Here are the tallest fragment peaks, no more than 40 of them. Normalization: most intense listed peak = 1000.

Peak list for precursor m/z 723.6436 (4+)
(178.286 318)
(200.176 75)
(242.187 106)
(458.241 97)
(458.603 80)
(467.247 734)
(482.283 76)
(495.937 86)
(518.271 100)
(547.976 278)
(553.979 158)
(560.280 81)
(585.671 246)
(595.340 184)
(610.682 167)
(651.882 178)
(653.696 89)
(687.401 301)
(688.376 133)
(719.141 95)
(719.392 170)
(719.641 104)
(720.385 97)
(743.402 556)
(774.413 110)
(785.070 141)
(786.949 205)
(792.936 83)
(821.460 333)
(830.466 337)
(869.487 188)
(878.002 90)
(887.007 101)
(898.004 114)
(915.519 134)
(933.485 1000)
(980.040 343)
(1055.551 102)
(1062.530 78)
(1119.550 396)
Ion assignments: y8 at 933.49, y8²⁺ at 467.25, y9 at 1062.53, y10 at 1119.55, y10²⁺ at 560.28, b12²⁺ at 595.34, b13²⁺ at 651.88, b14²⁺ at 687.40, b14³⁺ at 458.60, b15³⁺ at 482.28, b16²⁺ at 786.95, b17²⁺ at 830.47, b17³⁺ at 553.98, b18²⁺ at 887.01, b19²⁺ at 915.52, b19³⁺ at 610.68, b20²⁺ at 980.04, b20³⁺ at 653.70, y8-CH4SO at 869.49, y8-H2O²⁺ at 458.24, y10-CH4SO at 1055.55, b5-NH3 at 518.27, b17-H2O²⁺ at 821.46, b18-H2O²⁺ at 878.00, prec-H2O⁴⁺ at 719.14, prec-NH3⁴⁺ at 719.39, prec-NH3⁴⁺ 13C at 719.64
Sequence: GHIINKGEAIGVIAAQSIGEPGTQLTM[Oxidation]R[Methyl]
Confidence in the match: 30%
Not ruled out: GHIINKGEAIGVIAAQSIGEP[Oxidation]GTQLTMR[Methyl] (confidence 5%); something else (confidence 65%)
Observed mass: 2890.545 Da

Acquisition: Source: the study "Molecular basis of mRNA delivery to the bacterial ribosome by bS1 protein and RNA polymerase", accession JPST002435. Taxon: Escherichia coli. Sample conditions: fraction: peptide SEC fraction 6. The digestion used trypsin. The fragmentation method was HCD, and the measurements were made on Orbitrap Fusion Lumos.